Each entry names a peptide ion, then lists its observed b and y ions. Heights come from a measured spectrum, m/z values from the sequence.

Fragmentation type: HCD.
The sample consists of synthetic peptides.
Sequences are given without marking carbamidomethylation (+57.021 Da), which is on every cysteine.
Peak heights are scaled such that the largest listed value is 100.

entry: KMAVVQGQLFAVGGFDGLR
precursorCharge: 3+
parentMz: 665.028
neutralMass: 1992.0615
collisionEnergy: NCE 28
mz: [175.119, 331.180, 345.224, 410.719, 421.731, 430.248, 446.238, 460.251, 478.273, 529.317, 551.807, 587.326, 607.320, 657.375, 664.341, 665.371, 721.363, 820.431, 842.455, 891.468, 955.539, 1038.537, 1102.608, 1173.645]
ab: [7, 2, 14, 9, 3, 10, 5, 5, 12, 12, 9, 9, 9, 7, 27, 91, 100, 37, 16, 32, 18, 14, 7, 15]
assignment: ["y1", "b3", "y3", "y8 2+", "b8 2+", "b4", "y9 2+", "y4", "b9 2+", "b5", "b10 2+", "b11 2+", "y5", "b6", "y6", "b13 2+", "y7", "y8", "b8", "y9", "b9", "y10", "b10", "b11"]

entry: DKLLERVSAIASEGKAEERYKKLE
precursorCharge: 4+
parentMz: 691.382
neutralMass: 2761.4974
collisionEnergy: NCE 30
mz: [148.060, 244.129, 261.145, 357.213, 378.224, 389.239, 418.753, 470.297, 471.274, 483.274, 506.793, 522.942, 546.621, 563.335, 583.314, 584.316, 598.854, 599.340, 607.995, 642.370, 647.362, 675.872, 722.062, 740.394, 765.076, 783.910, 792.096, 802.771, 819.428, 834.794, 840.466, 875.970, 899.489, 911.489, 955.005, 1012.579]
ab: [18, 20, 9, 13, 3, 8, 2, 4, 4, 9, 8, 4, 5, 5, 6, 6, 4, 6, 2, 6, 4, 16, 6, 7, 17, 27, 11, 61, 36, 15, 100, 8, 5, 4, 5, 7]
assignment: ["y1", "b2", "y2", "b3", "b6 2+", "y3", "y6 2+", "b4", "b8 2+", "y7 2+", "b9 2+", "y13 3+", "y14 3+", "b10 2+", "y9 2+", "y15 3+", "b11 2+", "b5", "y16 3+", "b12 2+", "y10 2+", "y11 2+", "y19 3+", "y12 2+", "y20 3+", "y13 2+", "b21 3+", "y21 3+", "y14 2+", "b22 3+", "y22 3+", "y15 2+", "b17 2+", "y16 2+", "y17 2+", "b9"]

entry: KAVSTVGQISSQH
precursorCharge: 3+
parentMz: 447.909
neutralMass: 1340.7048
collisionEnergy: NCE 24
mz: [156.077, 186.087, 229.603, 284.135, 286.145, 293.682, 299.208, 322.192, 350.175, 371.167, 378.685, 386.222, 442.764, 458.199, 486.280, 487.287, 571.283, 586.356, 643.377, 699.342, 756.363, 771.436]
ab: [20, 18, 4, 3, 13, 3, 7, 8, 4, 17, 5, 9, 2, 100, 4, 30, 57, 45, 15, 4, 17, 58]
assignment: ["y1", "y3 2+", "y4 2+", "y2", "y5 2+", "b6 2+", "b3", "b7 2+", "y6 2+", "y3", "y7 2+", "b8 2+", "b9 2+", "y4", "b10 2+", "b5", "y5", "b6", "b7", "y6", "y7", "b8"]

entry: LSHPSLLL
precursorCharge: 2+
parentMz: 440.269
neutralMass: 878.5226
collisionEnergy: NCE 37
mz: [132.102, 201.123, 245.186, 261.637, 338.182, 435.235, 522.267, 635.351, 748.435]
ab: [80, 2, 12, 2, 100, 9, 39, 24, 2]
assignment: ["y1", "b2", "y2", "b5 2+", "b3", "b4", "b5", "b6", "b7"]

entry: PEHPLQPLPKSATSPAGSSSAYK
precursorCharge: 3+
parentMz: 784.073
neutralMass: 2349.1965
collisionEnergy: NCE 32
mz: [147.113, 227.103, 310.176, 351.682, 364.162, 381.213, 400.208, 434.214, 456.751, 468.245, 555.277, 574.298, 612.840, 642.309, 698.883, 699.331, 702.357, 719.862, 742.399, 770.368, 776.404, 799.410, 824.931, 826.444, 854.954, 867.421, 912.494, 954.453, 994.028, 1055.500, 1126.537, 1213.570, 1341.664, 1438.717, 1648.854]
ab: [17, 11, 26, 33, 90, 12, 25, 14, 5, 5, 11, 17, 6, 5, 5, 19, 69, 49, 5, 13, 7, 8, 24, 9, 4, 100, 51, 36, 78, 29, 21, 37, 5, 32, 9]
assignment: ["y1", "b2", "y2", "b6 2+", "b3", "y3", "b7 2+", "y9 2+", "b8 2+", "y4", "y5", "b5", "b11 2+", "y6", "b13 2+", "y7", "b6", "y15 2+", "b14 2+", "y8", "y16 2+", "b7", "y17 2+", "b16 2+", "b17 2+", "y9", "b8", "y10", "y20 2+", "y11", "y12", "y13", "y14", "y15", "y17"]

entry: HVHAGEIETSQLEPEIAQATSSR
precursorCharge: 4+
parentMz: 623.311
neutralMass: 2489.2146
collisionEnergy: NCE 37
mz: [175.119, 237.135, 262.151, 316.151, 349.183, 372.693, 374.194, 437.214, 445.231, 450.231, 487.738, 502.252, 521.268, 530.275, 531.254, 595.283, 631.295, 649.326, 651.826, 716.347, 720.363, 744.379, 829.394, 833.448, 873.421, 962.490, 974.469, 1059.543, 1188.585, 1189.560, 1431.686]
ab: [29, 15, 10, 33, 26, 27, 6, 63, 10, 52, 53, 9, 91, 27, 29, 51, 50, 71, 20, 26, 100, 31, 6, 59, 39, 25, 12, 92, 8, 13, 11]
assignment: ["y1", "b2", "y2", "b6 2+", "y3", "b7 2+", "b3", "b8 2+", "b4", "y4", "b9 2+", "b5", "y5", "y10 2+", "b10 2+", "b11 2+", "b6", "y6", "b12 2+", "b13 2+", "y7", "b7", "b15 2+", "y8", "b8", "y9", "b9", "y10", "y11", "b11", "b13"]

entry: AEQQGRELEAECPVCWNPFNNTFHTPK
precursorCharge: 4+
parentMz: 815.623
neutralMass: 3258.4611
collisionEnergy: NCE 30
mz: [147.113, 201.087, 244.166, 329.146, 345.213, 400.188, 456.730, 482.272, 521.252, 556.770, 601.801, 620.295, 621.291, 658.823, 673.638, 701.307, 730.388, 751.862, 799.367, 799.369, 831.878, 844.431, 881.412, 912.453, 929.938, 958.474, 1009.954, 1041.496, 1074.475, 1109.994, 1112.533, 1202.595, 1241.576, 1316.638, 1373.629, 1401.606, 1502.718, 1662.748]
ab: [9, 36, 31, 5, 18, 10, 10, 5, 32, 19, 23, 14, 17, 6, 10, 6, 11, 10, 20, 20, 29, 12, 10, 23, 100, 23, 24, 47, 9, 5, 30, 70, 50, 24, 4, 15, 5, 4]
assignment: ["y1", "b2", "y2", "b3", "y3", "b7 2+", "b8 2+", "y4", "b9 2+", "b10 2+", "y10 2+", "y15 3+", "b11 2+", "y11 2+", "y16 3+", "b12 2+", "y6", "y12 2+", "b14 2+", "b7", "y13 2+", "y7", "y14 2+", "b8", "y15 2+", "y8", "y16 2+", "b9", "y17 2+", "y18 2+", "b10", "y10", "b11", "y11", "y22 2+", "b12", "y12", "y13"]

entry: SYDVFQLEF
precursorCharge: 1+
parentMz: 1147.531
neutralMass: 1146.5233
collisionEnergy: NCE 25
mz: [251.103, 295.129, 366.130, 408.213, 465.198, 536.271, 612.266, 683.340, 740.325, 853.409, 982.452]
ab: [5, 5, 64, 10, 87, 35, 54, 26, 64, 100, 48]
assignment: ["b2", "y2", "b3", "y3", "b4", "y4", "b5", "y5", "b6", "b7", "b8"]

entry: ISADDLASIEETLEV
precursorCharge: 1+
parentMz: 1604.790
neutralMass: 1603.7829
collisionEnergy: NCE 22
mz: [773.368, 886.452, 919.462, 1015.494, 1144.537, 1245.584, 1358.669, 1487.711]
ab: [43, 59, 43, 67, 66, 71, 80, 100]
assignment: ["b8", "b9", "y8", "b10", "b11", "b12", "b13", "b14"]

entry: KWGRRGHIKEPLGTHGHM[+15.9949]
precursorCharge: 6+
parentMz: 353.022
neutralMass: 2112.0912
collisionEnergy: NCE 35
mz: [166.053, 249.100, 289.138, 299.624, 303.112, 328.134, 331.195, 360.134, 384.677, 416.907, 439.746, 496.288, 497.193, 560.336, 655.262, 768.346]
ab: [48, 35, 18, 13, 15, 46, 25, 43, 21, 18, 28, 100, 20, 16, 33, 10]
assignment: ["y1", "y4 2+", "y8 3+", "y5 2+", "y2", "y6 2+", "b8 3+", "y3", "y7 2+", "b10 3+", "b7 2+", "b8 2+", "y4", "b9 2+", "y6", "y7"]

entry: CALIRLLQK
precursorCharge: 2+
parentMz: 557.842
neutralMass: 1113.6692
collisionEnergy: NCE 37
mz: [147.113, 232.075, 275.171, 307.676, 345.159, 364.218, 385.766, 388.255, 420.760, 442.308, 458.243, 477.827, 484.789, 501.340, 614.344, 657.441, 727.428, 770.525, 840.512, 883.609, 954.646, 968.571]
ab: [48, 100, 14, 21, 60, 19, 1, 8, 3, 7, 4, 6, 2, 6, 38, 29, 39, 55, 63, 84, 29, 37]
assignment: ["y1", "b2", "y2", "b5 2+", "b3", "b6 2+", "y6 2+", "y3", "b7 2+", "y7 2+", "b4", "y8 2+", "b8 2+", "y4", "b5", "y5", "b6", "y6", "b7", "y7", "y8", "b8"]

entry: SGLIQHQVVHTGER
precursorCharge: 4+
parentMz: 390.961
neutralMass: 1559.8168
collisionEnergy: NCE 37
mz: [145.061, 175.119, 181.095, 258.145, 300.148, 304.162, 349.683, 354.853, 361.183, 462.231, 531.776, 599.290, 698.358, 797.426, 863.473, 925.485, 1062.544]
ab: [27, 63, 2, 12, 23, 2, 2, 5, 43, 100, 17, 88, 63, 63, 2, 50, 8]
assignment: ["b2", "y1", "y3 2+", "b3", "y5 2+", "y2", "y6 2+", "y9 3+", "y3", "y4", "y9 2+", "y5", "y6", "y7", "b8", "y8", "y9"]